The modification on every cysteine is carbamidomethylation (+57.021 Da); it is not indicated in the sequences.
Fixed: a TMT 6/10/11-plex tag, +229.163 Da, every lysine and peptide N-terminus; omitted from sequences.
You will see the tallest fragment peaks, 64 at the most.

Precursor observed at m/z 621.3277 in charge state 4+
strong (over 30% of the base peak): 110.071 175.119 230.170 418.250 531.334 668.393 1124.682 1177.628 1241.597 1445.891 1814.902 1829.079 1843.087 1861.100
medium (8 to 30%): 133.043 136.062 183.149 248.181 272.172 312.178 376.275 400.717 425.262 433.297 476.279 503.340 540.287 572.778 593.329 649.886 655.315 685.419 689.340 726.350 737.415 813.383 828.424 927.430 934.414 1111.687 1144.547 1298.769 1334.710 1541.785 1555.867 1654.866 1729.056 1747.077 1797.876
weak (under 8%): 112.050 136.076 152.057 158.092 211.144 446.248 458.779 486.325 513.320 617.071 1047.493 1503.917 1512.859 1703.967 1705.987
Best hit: TSIHCLKQENSADDLHR
Confidence: almost certain, 99%
Modifications: only the fixed ones
Monoisotopic mass: 2481.2800 Da
Explained intensity: 51%
Source protein: Protein DOP1B (DOP1B, Q9Y3R5)
Residues: 1011-1027
Protein's organism: Homo sapiens
Residues the ladder does not order: T1-S2
Annotation: {"110.07": "imm. H", "133.04": "imm. C(cam)", "158.09": "y1-NH3", "175.12": "y1", "230.17": "cleaved tag", "312.18": "y2", "418.25": "b2", "425.26": "y3", "476.28": "b8^3", "486.33": "internal KQ", "503.34": "a3", "513.32": "b3-H2O", "531.33": "b3", "540.29": "y4", "617.07": "precursor-NH3^4", "649.89": "b7^2", "655.32": "y5", "668.39": "b4", "726.35": "y6", "813.38": "y7", "828.42": "b5", "927.43": "y8", "1298.77": "b7", "1541.79": "y11", "1555.87": "b9", "1654.87": "y12", "1797.88": "y13-NH3", "1814.90": "y13"}

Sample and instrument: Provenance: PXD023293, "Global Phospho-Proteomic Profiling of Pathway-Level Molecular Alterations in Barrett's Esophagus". The sample analysed here came from Homo sapiens. The sample: material: esophageal biopsy; multiplexed: Barrett's esophagus, paired adjacent normal and non-Barrett's control biopsies. Proteolysis: trypsin. Instrument of acquisition: Q Exactive HF-X. Fragments with a clear isotope pattern were recalculated as singly charged ions.